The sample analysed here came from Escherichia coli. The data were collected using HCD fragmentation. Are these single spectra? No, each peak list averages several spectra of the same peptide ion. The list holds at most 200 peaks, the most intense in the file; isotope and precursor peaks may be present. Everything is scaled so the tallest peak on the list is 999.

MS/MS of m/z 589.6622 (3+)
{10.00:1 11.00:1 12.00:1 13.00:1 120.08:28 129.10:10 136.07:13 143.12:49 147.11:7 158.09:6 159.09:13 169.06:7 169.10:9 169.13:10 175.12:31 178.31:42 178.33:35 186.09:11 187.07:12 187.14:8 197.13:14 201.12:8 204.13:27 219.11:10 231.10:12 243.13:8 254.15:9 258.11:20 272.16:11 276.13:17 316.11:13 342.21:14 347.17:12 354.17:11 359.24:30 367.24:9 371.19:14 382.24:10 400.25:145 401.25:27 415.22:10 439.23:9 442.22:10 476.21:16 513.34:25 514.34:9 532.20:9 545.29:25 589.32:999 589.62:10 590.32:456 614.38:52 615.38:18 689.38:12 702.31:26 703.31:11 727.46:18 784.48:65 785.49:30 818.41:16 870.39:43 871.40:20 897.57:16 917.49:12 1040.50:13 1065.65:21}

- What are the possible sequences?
  AVGEELCPALGLTIPVGK
Confidence in the match: very high

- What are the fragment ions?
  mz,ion
147.11,y1
204.13,y2
400.25,y4
513.34,y5
614.38,y6
727.46,y7
784.48,y8
897.57,y9
1065.65,y11
702.31,b7
870.39,b9
1040.50,b11
129.10,y1-H2O
382.24,y4-H2O
143.12,a2
169.06,internal GE-H2O
169.10,internal PA
169.13,internal PV-CO
187.07,internal GE
197.13,internal PV
243.13,internal EL
254.15,internal PVG
272.16,internal GLT
316.11,internal GEE
367.24,internal IPVG
401.25,y4 M+1
514.34,y5 M+1
615.38,y6 M+1
703.31,b7 M+1
785.49,y8 M+1
871.40,b9 M+1